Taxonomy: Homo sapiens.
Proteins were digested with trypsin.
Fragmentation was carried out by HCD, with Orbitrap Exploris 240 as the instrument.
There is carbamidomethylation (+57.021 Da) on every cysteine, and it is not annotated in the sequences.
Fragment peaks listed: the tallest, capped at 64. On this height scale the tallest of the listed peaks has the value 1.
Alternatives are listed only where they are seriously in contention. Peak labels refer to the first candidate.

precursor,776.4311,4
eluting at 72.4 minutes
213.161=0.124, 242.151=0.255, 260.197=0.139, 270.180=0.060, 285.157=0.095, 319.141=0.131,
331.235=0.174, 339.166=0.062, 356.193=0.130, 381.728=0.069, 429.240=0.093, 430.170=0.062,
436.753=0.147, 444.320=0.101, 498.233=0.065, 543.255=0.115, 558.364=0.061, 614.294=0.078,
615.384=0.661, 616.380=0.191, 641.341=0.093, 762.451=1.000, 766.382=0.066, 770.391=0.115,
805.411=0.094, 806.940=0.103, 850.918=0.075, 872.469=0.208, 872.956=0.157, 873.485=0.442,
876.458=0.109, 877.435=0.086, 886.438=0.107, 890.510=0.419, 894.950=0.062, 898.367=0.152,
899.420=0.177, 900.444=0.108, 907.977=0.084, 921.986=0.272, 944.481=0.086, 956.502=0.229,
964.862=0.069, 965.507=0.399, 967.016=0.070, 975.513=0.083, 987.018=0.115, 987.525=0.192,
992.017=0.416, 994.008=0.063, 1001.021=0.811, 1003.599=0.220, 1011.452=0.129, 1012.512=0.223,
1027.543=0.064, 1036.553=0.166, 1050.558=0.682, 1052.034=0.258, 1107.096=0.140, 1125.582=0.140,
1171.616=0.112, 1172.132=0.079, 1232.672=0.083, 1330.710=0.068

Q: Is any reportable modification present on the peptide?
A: No, there is none to report.

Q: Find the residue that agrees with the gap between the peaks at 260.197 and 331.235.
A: Here the gap is 71.038, a match for alanine (A) with its residue mass of 71.037.

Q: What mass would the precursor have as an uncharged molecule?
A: 3101.695 Da, where the mass equals 4 times (m/z − 1.00728).

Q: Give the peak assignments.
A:
  260.197 y2 +LK
  331.235 y3 +A
  444.320 y4 +I
  558.364 y5 +N
  615.384 y6 +G
  762.451 y7 +F
  381.728 y7++
  890.510 y8 +Q
  1003.599 y9 +L
  213.161 b2 +VL
  270.180 b3 +G
  641.341 b6 +FSH
  770.391 b7 +E
  899.420 b8 +E
  1012.512 b9 +I
  1125.582 b10 +I
  806.940 b14++
  921.986 b16++ +MV
  965.507 b17++ +S
  1001.021 b18++ +A
  1050.558 b19++ +V
  1107.096 b20++ +L
  873.485 y8-NH3
  956.502 b17-H2O++
  992.017 b18-H2O++
  242.151 internal LQ
  285.157 internal GNI
  319.141 internal FGN
  356.193 internal GNIA

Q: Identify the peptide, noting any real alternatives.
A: {"VLGFSHEEIISMLRMVSAVLQFGNIALK": 0.99}